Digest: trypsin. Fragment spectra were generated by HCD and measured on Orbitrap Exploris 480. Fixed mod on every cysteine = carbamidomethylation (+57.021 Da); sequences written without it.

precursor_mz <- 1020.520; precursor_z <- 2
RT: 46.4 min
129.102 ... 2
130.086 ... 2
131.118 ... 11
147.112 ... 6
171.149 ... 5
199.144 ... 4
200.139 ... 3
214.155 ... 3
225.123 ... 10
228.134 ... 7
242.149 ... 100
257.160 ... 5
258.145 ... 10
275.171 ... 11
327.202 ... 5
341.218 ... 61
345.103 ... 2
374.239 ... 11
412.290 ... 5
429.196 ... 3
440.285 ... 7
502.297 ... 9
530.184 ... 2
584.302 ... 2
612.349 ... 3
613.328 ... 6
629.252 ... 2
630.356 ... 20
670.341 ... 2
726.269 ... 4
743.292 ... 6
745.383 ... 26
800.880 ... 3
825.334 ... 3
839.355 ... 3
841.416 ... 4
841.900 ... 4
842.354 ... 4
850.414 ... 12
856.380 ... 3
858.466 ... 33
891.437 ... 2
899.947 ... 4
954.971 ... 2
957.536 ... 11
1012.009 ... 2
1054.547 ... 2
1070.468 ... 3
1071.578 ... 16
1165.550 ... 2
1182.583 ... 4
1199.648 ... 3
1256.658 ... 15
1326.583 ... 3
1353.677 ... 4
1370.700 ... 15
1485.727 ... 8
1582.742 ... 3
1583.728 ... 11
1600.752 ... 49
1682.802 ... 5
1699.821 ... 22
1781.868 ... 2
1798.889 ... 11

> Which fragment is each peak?
129.102 y1-H2O; 130.086 y1-NH3; 147.112 y1; 171.149 VV-CO internal; 199.144 VV internal; 200.139 QV-CO internal; 214.155 a2; 225.123 b2-NH3; 228.134 QV internal; 242.149 b2; 257.160 y2-H2O; 258.145 y2-NH3; 275.171 y2; 327.202 QVV internal; 341.218 b3; 345.103 N[Deamidated]DN internal; 374.239 y3; 412.290 a4; 429.196 VVN[Deamidated]D internal; 440.285 b4; 502.297 y4; 613.328 y5-NH3; 630.356 y5; 670.341 b6; 745.383 y6; 800.880 y14²⁺; 841.900 y15-NH3²⁺; 850.414 y15²⁺; 858.466 y7; 891.437 y16-NH3²⁺; 899.947 y16²⁺; 954.971 y17-H2O²⁺; 957.536 y8; 1012.009 prec-NH3²⁺; 1054.547 y9-NH3; 1071.578 y9; 1165.550 b11-NH3; 1182.583 b11; 1256.658 y11; 1353.677 y12-NH3; 1370.700 y12; 1485.727 y13; 1582.742 y14-H2O; 1583.728 y14-NH3; 1600.752 y14; 1682.802 y15-NH3; 1699.821 y15; 1781.868 y16-NH3; 1798.889 y16

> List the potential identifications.
IQVVN[Deamidated]DNGQNVLDQQVQK (99%)

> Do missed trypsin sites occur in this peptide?
It has none.

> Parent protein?
Cruciferin CRU1 (CRU1, P33525, Brassica napus), residues 400 to 417 (not unique: other genes encoding it, 10).

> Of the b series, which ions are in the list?
b2, b3, b4, b6 and b11.

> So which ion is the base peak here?
m/z 242.149, ion b2, the first 2 residues (IQ), charge 1+.